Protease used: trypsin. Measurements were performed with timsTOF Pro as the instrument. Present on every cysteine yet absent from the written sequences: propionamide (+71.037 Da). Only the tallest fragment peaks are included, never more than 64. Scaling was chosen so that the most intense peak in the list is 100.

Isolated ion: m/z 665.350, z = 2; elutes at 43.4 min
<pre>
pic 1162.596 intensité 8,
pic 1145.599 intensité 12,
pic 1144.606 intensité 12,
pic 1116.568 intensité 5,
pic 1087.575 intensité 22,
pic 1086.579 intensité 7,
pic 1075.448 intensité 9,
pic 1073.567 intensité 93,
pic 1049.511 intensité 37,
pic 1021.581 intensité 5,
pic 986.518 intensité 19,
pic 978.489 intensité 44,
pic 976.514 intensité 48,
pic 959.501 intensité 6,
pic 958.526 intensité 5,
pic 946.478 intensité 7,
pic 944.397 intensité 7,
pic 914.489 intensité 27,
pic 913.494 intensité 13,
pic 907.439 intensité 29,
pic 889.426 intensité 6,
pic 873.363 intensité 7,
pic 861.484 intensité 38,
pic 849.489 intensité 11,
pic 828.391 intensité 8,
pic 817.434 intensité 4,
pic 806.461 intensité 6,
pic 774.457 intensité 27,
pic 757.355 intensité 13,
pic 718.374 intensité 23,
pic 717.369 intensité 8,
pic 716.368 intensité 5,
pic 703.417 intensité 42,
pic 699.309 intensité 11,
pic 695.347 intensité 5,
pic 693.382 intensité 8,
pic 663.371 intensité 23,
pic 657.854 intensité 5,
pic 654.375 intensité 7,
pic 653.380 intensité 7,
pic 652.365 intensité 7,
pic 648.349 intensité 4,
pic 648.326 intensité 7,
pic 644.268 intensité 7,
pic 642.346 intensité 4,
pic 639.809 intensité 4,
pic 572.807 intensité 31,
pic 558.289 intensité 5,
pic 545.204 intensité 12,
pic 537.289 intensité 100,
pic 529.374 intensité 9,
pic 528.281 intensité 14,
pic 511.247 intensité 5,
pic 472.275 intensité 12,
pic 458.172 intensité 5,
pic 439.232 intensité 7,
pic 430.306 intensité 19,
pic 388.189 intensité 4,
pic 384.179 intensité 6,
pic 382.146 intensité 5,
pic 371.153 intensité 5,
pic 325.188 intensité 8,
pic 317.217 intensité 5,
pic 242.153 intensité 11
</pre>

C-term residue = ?
K, lysine.

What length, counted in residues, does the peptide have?
It contains 13 residues.

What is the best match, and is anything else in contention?
ANAPDSACVIGLK, near certain

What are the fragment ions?
537.289 [y10^2+] | 1073.567 [y10] | 976.514 [y9] | 703.417 [y6] | 861.484 [y8] | 572.807 [y11^2+] | 774.457 [y7] | 430.306 [y4] | 528.281 [y10-18^2+] | 545.204 [internal PDSAC] | 1145.599 [y11 isotope] | 1144.606 [y11] | 529.374 [y5] | 644.268 [internal PDSACV] | 317.217 [y3]

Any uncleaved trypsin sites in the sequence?
There are none.

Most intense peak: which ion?
The ion at m/z 537.289 is y10^2+, corresponding to the last 10 residues (PDSACVIGLK), charge 2+.

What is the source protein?
ATP-dependent 6-phosphofructokinase, liver type (PFKL, P17858), residues 701 to 713.

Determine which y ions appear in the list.
y3, y4, y5, y6, y7, y8, y9, y10 and y11.